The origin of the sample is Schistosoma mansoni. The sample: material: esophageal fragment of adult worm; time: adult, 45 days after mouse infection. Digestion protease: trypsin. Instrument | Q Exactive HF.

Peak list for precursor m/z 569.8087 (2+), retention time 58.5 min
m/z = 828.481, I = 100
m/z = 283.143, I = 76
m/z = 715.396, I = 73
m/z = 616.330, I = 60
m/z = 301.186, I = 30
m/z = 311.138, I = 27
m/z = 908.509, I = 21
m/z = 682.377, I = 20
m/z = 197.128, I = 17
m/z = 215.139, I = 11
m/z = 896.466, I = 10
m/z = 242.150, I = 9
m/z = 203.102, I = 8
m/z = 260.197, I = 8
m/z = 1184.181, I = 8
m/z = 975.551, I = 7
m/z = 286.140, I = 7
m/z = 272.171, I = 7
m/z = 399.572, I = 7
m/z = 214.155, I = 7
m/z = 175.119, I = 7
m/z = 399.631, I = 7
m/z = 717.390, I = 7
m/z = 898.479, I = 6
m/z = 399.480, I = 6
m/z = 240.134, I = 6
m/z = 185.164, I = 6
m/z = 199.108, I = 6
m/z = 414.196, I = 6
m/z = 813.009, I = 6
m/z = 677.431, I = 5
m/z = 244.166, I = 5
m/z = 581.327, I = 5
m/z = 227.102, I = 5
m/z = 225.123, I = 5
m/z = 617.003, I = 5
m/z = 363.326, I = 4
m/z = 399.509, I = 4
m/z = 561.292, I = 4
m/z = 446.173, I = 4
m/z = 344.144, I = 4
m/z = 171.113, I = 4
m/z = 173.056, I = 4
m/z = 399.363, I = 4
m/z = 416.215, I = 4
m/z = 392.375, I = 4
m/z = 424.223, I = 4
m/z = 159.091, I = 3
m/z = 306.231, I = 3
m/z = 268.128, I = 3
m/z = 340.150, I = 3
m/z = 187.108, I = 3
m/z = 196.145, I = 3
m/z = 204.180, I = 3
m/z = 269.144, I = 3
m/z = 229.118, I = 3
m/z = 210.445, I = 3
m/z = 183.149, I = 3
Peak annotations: DG internal 173.056, VS internal 187.108, ID internal 229.118, y2 244.166, a2 283.143, IDG internal 286.140, y3 301.186, b2 311.138, y4 416.215, b3 424.223, p-17^2 561.292, y6 616.330, y7 715.396, y8 828.481, y9 975.551
Peptide call: YFLVSIDGPK, probability 99%
Modifications: none | Molecular formula: C55H83N11O15 | Precursor error: -3.7 ppm | Matched intensity: 60% | Backbone bonds with an ion: 7 of 9 | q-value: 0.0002 | Source protein: E2 ubiquitin-conjugating enzyme (Q2MK73) | Position in protein: 34-43 | Observed mass: 1137.603 Da | Order not fixed by the main ion series: S5-I6, P9-K10